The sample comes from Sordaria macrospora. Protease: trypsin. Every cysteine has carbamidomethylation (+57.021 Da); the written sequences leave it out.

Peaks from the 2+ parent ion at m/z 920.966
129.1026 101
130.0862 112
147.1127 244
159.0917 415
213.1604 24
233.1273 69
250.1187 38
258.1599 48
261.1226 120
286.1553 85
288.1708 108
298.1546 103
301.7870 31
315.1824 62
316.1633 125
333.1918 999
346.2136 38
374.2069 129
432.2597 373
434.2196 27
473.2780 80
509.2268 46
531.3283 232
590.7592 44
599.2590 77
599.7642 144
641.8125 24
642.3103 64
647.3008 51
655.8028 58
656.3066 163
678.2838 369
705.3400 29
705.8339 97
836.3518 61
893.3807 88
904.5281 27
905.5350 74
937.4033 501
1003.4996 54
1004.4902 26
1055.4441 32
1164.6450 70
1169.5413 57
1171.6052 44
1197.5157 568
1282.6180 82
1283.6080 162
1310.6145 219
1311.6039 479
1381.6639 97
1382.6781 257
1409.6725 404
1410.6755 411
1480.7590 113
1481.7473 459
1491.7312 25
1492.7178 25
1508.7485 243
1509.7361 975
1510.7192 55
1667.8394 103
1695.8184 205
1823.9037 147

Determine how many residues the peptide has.
15 residues in total.

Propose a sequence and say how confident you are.
NYREDGTTPYIVVWK (confident)

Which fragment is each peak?
129.1026 [y1-H2O], 130.0862 [y1-NH3], 147.1127 [y1], 159.0917 [Imm-W], 213.1604 [IV internal], 233.1273 [PY-CO internal], 250.1187 [a2], 258.1599 [VW-CO internal], 261.1226 [PY internal], 286.1553 [VW internal], 315.1824 [y2-H2O], 316.1633 [y2-NH3], 333.1918 [y2], 374.2069 [PYI internal], 432.2597 [y3], 473.2780 [PYIV internal], 531.3283 [y4], 599.2590 [b10++], 655.8028 [b11++], 678.2838 [b5], 705.3400 [b12++], 836.3518 [b7], 904.5281 [y7], 937.4033 [b8], 1197.5157 [b10], 1409.6725 [b12], 1410.6755 [b12 M+1], 1508.7485 [b13]

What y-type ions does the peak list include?
y1, y2, y3, y4 and y7.